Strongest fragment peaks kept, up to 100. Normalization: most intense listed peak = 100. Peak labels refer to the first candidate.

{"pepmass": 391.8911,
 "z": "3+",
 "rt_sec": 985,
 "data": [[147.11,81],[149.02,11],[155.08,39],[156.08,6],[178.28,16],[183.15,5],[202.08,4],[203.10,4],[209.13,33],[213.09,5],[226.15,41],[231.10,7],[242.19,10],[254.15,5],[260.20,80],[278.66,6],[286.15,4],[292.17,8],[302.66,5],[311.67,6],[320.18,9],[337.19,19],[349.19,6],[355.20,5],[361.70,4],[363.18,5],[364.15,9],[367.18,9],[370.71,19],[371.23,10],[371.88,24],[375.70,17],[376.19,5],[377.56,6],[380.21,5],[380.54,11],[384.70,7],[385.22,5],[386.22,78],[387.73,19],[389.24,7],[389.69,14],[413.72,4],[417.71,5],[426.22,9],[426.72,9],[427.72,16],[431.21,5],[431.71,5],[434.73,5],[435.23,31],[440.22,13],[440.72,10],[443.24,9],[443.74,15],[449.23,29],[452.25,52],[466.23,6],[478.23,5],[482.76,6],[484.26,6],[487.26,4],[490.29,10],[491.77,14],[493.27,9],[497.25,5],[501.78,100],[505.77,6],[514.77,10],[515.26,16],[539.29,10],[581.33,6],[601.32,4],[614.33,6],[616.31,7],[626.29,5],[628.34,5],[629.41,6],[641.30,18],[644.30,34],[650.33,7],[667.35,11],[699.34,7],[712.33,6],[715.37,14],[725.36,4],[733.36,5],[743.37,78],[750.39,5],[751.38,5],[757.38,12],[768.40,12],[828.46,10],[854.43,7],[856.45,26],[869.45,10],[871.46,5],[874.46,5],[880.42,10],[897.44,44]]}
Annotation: 147.11 (y(1)); 260.20 (y(2)); 389.24 (y(3)); 490.29 (y(4)); 387.73 (y(6)^2+); 452.25 (y(7)^2+); 501.78 (y(8)^2+); 278.66 (b(4)^2+); 242.19 (y(2)-18); 371.23 (y(3)-18); 601.32 (y(5)-17); 443.24 (y(7)-18^2+); 443.74 (y(7)-17^2+); 493.27 (y(8)-17^2+); 254.15 (b(2)-17); 539.29 (b(4)-17); 667.35 (b(5)-17); 768.40 (b(6)-17); 384.70 (b(6)-17^2+); 897.44 (b(7)-17); 449.23 (b(7)-17^2+); 505.77 (b(8)-17^2+); 386.22 (precursor-17^3+); 203.10 (TE-28 internal); 213.09 (TE-18 internal); 231.10 (TE internal); 286.15 (ER internal); 385.22 (VER internal); 515.26 (ERQT internal)
Best candidate: (carb)-KVERQTELK
ID confidence: probable, 90%
Also possible: n/a
Modifications: carbamylation on the N-terminus | Calculated monoisotopic mass: 1172.6513 Da | Error: +0.1 ppm | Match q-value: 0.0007 | Neutral mass: 1172.651 Da

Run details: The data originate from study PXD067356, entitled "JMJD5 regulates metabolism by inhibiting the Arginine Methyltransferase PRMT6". The study covers Homo sapiens and Mus musculus. Protein cleavage by trypsin. For these measurements the instrument was Orbitrap Fusion Lumos and fragmentation was done by HCD.